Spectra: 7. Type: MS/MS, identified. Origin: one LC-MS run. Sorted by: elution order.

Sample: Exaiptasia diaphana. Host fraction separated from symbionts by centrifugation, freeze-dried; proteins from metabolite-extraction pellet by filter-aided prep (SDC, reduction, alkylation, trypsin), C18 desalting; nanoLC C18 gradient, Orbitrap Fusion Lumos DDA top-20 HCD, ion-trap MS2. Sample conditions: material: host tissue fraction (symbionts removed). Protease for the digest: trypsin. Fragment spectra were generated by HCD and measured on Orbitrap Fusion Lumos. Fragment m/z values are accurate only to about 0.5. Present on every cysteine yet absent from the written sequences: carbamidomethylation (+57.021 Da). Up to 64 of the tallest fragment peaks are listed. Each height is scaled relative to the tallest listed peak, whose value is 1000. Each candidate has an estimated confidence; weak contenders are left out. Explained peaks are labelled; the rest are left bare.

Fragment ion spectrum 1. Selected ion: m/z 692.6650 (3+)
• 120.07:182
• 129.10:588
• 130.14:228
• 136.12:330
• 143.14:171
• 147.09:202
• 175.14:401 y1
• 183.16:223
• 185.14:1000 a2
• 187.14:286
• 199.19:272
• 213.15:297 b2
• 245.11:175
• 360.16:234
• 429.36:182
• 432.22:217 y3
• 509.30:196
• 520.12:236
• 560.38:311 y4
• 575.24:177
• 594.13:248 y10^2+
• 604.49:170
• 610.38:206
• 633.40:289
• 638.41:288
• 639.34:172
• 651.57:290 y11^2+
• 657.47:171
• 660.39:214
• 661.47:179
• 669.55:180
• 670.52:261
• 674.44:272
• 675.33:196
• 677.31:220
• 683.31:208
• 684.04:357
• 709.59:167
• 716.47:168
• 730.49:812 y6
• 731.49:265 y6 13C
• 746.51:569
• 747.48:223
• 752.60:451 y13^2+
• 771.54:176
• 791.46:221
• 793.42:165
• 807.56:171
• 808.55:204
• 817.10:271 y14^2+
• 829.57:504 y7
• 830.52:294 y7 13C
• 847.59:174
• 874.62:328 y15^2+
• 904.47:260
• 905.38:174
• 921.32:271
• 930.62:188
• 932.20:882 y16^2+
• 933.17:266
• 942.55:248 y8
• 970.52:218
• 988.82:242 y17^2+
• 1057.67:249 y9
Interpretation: VLDDESDDEDIVGLKQER isolated at M+1, very strong
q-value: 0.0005
Protein match: Uncharacterized protein (A0A913XZA3)
Measured neutral mass: 2074.973 Da (M+1 peak)

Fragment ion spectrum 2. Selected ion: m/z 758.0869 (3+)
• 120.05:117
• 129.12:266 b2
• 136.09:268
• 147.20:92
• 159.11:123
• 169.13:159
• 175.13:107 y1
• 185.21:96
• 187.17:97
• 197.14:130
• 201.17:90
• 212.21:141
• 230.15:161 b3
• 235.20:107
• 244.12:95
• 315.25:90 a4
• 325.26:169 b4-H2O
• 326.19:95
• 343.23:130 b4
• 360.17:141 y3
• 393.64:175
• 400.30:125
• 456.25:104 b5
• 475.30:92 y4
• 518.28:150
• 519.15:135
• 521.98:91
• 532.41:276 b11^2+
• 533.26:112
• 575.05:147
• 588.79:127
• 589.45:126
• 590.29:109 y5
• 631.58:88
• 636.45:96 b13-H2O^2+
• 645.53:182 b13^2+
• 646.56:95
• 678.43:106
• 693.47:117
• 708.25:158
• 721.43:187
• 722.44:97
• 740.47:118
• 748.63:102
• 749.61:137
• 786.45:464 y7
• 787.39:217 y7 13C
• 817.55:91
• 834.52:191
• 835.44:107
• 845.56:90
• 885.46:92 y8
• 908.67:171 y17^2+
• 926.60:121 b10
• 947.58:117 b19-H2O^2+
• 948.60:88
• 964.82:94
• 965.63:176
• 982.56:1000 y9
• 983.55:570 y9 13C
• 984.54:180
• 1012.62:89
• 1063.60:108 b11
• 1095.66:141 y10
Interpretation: GATILGVGKEHLIPVPVDDNAR isolated at M+1, very strong
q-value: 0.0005
Protein match: Uncharacterized protein (A0A913XY70)
Measured neutral mass: 2271.239 Da (M+1 peak)

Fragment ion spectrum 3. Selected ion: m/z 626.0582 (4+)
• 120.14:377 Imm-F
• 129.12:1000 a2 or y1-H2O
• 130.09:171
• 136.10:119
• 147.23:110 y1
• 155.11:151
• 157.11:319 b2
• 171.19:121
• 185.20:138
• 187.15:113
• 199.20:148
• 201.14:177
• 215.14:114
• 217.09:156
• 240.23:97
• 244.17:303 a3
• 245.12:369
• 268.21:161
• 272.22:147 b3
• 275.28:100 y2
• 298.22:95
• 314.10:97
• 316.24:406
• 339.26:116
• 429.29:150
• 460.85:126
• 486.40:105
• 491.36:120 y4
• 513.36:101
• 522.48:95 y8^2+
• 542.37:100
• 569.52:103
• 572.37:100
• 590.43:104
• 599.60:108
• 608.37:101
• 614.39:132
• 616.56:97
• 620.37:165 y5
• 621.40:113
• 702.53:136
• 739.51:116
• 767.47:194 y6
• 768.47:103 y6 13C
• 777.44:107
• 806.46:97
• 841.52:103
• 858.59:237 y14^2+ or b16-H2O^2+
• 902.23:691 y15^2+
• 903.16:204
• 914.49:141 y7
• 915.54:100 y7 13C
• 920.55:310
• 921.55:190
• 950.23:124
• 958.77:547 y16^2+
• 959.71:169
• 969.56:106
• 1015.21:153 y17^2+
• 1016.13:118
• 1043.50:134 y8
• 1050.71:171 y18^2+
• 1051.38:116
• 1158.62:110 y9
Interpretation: GVDEALLSSQKDVDEFFESEKK isolated at M+1, very strong
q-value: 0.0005
Protein match: Sorting nexin (A0A913WNZ4)
Measured neutral mass: 2500.204 Da (M+1 peak)

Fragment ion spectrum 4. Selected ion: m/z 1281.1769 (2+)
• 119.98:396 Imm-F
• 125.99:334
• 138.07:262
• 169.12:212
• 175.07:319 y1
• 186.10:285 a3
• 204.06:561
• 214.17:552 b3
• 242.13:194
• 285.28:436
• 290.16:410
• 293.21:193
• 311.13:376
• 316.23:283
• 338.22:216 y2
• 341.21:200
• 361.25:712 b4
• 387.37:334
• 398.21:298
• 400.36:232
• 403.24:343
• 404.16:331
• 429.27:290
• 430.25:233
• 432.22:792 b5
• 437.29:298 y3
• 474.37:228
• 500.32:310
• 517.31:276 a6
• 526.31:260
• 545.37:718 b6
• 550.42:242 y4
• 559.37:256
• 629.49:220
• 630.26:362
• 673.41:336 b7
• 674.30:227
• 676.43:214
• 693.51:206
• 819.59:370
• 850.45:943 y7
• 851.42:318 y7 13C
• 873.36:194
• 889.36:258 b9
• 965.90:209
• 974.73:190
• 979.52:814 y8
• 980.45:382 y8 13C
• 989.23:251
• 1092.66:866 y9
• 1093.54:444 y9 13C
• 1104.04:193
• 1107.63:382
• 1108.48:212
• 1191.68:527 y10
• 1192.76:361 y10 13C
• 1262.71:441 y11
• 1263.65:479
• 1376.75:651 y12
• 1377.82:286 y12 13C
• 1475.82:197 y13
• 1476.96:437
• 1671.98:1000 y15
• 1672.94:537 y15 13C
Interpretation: AAAFALQSEPVVNAVIEGNEIVYR isolated at M+1, very strong
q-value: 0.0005
Protein match: Dihydrolipoyllysine-residue succinyltransferase component of 2-oxoglutarate dehydrogenase complex, mitochondrial (A0A913YGT5)
Measured neutral mass: 2560.339 Da (M+1 peak)

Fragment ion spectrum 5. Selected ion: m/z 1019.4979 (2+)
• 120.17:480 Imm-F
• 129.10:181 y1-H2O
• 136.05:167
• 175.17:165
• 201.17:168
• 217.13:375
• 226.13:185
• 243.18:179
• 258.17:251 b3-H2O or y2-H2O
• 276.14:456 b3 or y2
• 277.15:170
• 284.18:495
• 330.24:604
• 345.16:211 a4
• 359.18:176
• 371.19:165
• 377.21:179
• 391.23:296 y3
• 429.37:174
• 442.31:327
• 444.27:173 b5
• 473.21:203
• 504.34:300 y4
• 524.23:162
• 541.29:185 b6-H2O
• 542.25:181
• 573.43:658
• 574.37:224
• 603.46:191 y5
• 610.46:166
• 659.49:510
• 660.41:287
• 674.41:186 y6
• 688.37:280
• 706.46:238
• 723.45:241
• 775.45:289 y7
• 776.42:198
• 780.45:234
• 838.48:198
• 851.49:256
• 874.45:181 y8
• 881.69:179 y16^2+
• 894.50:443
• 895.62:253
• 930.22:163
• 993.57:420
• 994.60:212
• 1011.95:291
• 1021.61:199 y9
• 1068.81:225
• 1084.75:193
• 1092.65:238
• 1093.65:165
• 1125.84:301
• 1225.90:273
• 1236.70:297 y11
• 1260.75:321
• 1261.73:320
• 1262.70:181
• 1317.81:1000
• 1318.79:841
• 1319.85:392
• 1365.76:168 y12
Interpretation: MGSPADIENTFVTAVIDEK isolated at M+1, very strong
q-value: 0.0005
Protein match: Multifunctional fusion protein (A0A913YAU2)
Measured neutral mass: 2036.981 Da (M+1 peak)

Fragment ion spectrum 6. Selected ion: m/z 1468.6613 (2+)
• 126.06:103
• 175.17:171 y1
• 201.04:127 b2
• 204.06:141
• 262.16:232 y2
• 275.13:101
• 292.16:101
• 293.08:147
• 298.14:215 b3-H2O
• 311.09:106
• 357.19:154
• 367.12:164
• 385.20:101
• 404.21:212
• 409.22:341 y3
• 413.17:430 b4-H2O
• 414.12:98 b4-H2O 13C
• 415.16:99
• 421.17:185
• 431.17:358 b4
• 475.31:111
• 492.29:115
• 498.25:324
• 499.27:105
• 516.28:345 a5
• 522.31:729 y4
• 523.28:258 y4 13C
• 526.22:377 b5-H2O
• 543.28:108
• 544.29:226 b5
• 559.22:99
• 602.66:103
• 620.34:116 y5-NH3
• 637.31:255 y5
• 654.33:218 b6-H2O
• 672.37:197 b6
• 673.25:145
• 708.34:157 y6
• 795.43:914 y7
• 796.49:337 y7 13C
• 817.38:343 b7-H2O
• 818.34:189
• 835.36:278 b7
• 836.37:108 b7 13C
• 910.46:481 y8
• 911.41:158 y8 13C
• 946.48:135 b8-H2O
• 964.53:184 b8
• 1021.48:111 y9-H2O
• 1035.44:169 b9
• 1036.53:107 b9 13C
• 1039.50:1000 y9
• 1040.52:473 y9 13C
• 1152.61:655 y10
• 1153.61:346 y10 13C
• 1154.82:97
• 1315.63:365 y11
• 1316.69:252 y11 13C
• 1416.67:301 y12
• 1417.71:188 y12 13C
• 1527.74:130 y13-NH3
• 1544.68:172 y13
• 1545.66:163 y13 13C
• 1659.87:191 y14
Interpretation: EADDIQYEAQLDQTYIEDSADLFSR isolated at M+1, very strong
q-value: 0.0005
Protein match: Uncharacterized protein (A0A913XLR9)
Measured neutral mass: 2935.308 Da (M+1 peak)

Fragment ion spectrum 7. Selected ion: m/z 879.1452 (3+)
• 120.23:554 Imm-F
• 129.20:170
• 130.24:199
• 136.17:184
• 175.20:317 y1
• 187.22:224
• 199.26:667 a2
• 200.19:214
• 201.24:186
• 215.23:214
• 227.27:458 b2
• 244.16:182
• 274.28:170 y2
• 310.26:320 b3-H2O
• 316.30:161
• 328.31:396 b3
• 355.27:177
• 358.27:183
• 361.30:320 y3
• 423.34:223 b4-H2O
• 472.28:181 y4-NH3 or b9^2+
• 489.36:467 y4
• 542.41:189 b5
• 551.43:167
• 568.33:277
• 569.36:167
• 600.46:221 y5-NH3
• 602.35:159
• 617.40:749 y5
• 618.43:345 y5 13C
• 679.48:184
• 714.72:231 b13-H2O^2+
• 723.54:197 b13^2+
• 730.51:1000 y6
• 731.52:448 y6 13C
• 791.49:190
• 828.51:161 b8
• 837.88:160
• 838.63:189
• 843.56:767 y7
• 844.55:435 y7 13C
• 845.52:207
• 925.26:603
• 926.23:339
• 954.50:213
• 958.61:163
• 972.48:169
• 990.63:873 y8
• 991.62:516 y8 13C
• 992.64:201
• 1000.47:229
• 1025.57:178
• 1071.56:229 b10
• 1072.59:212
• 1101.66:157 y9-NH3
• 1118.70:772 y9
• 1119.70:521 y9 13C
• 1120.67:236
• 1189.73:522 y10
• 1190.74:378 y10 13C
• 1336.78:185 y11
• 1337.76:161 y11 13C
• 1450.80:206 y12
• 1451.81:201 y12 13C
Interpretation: IITITGTQDQINFAQFLLQQSVR isolated at M+1, very strong
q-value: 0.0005
Protein match: K Homology domain-containing protein (A0A913XIN7)
Measured neutral mass: 2634.414 Da (M+1 peak)